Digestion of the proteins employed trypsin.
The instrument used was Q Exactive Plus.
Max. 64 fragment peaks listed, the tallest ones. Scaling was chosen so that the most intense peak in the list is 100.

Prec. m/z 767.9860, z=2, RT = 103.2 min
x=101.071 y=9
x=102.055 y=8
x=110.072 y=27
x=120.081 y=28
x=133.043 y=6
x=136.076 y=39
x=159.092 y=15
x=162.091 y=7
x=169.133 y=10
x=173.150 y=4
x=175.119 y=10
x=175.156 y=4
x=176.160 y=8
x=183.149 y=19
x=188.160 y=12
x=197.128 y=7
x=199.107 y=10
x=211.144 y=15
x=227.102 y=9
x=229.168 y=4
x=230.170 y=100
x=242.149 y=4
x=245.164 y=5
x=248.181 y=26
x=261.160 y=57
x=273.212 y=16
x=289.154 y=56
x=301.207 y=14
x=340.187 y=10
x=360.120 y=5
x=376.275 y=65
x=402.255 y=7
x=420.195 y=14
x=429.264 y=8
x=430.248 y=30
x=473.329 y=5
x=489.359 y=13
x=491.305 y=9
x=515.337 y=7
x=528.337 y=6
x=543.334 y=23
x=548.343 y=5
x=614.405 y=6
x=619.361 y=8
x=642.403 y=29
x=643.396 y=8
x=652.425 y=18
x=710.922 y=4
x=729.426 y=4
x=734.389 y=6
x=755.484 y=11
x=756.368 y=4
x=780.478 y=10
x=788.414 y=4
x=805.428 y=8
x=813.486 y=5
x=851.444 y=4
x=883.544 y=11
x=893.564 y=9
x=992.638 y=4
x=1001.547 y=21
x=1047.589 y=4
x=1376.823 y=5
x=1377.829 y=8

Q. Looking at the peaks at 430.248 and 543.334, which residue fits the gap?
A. A difference of 113.086 is observed; it matches leucine or isoleucine (L/I), residue mass 113.084.

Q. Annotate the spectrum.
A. 376.28 [y(1) +K(+229.16)], 489.36 [y(2) +L], 652.43 [y(3) +Y], 780.48 [y(4) +Q], 893.56 [y(5) +I], 992.64 [y(6) +V], 301.21 [b(1) +(+229.16)-A], 430.25 [b(2) +E], 543.33 [b(3) +L], 642.40 [b(4) +V], 755.48 [b(5) +I], 883.54 [b(6) +Q], 273.21 [a(1)], 402.26 [a(2)], 515.34 [a(3)], 614.41 [a(4)], 101.07 [immonium Q], 102.06 [immonium E], 136.08 [immonium Y], 230.17 [intact tag]

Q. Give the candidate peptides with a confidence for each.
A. (+229.16)-AELVIQYLK(+229.16) (0.99)